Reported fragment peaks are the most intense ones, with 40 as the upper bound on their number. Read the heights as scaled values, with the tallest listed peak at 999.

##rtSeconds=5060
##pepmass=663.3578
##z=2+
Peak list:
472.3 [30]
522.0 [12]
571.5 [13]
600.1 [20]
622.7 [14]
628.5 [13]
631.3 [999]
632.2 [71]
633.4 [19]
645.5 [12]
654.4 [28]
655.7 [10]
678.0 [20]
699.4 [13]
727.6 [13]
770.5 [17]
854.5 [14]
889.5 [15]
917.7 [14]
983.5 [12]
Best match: (tmt)-LEQVAFM(ox)SR 0.90
PTMs: a TMT 6/10/11-plex tag on the N-terminus and oxidation on M7 | Chemical formula: C55[13C]4H97N14[15N]O17S | Theoretical neutral mass: 1324.7012 Da | Error: -0.1 ppm | Intensity explained: 7% | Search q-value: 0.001 | Protein's organism: Paratrimastix pyriformis | Observed mass: 1324.701 Da | Order taken from the database: L1-E2, Q3-V4, F6-R9
Peak assignments:
b2 472.3
precursor-H2O++ 654.4
b5 770.5
b4 699.4

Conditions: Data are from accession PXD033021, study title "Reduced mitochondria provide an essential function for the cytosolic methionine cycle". The sample material stems from Paratrimastix pyriformis. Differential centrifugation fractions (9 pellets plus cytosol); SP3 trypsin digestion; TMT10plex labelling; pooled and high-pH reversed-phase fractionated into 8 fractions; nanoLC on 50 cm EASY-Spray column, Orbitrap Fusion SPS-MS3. Experimental condition: material: cells; tmt channels: differential centrifugation subcellular fractions (LOPIT). Protease for the digest: trypsin. Spectra were acquired by CID fragmentation; the instrument was Orbitrap Fusion. Low-resolution MS/MS; allow 0.5 m/z on fragment masses.